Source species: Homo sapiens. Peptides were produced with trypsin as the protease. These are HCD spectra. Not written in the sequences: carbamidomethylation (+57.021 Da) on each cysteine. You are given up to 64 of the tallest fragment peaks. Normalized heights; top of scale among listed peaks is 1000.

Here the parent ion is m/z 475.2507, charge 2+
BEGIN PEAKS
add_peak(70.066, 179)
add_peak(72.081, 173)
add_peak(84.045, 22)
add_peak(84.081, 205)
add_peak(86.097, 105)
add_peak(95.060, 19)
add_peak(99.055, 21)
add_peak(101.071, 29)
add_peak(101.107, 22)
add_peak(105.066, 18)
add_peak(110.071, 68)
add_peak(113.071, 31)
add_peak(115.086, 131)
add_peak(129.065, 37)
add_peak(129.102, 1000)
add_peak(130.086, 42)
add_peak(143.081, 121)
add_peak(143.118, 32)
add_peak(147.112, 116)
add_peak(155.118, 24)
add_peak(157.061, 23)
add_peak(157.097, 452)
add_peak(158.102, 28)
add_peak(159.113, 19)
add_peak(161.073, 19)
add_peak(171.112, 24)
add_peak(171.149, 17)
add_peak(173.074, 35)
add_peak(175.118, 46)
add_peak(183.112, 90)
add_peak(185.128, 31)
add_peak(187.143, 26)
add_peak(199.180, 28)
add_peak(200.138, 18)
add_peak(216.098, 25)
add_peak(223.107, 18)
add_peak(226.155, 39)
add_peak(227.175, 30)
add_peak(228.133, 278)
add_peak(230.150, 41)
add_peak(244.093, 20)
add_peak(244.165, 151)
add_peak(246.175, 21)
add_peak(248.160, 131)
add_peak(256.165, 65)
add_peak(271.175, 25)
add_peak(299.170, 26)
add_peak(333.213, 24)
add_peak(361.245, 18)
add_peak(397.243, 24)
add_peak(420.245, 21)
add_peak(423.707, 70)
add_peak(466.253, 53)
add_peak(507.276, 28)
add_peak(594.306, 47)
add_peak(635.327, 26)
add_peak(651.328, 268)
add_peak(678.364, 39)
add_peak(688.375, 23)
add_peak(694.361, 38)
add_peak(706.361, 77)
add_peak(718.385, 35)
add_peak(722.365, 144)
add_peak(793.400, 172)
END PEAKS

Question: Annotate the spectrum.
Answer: 72.08 is imm V; 84.08 is imm K-NH3; 101.07 is AG-CO internal; 101.11 is imm K; 115.09 is AA-CO internal; 129.07 is AG internal; 129.10 is a2; 130.09 is y1-NH3; 143.08 is AA internal; 143.12 is VA-CO internal; 147.11 is y1; 157.10 is b2; 158.10 is b2 iso1; 171.11 is VA internal; 200.14 is a3; 216.10 is AGS internal; 228.13 is b3; 271.18 is a4; 299.17 is b4; 333.21 is y3; 420.25 is y4; 507.28 is y5; 594.31 is y6; 651.33 is y7; 722.37 is y8; 793.40 is y9

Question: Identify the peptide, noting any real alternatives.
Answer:
1) GVAAGSSSSVK | 99%

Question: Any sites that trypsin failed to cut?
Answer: No missed cleavages.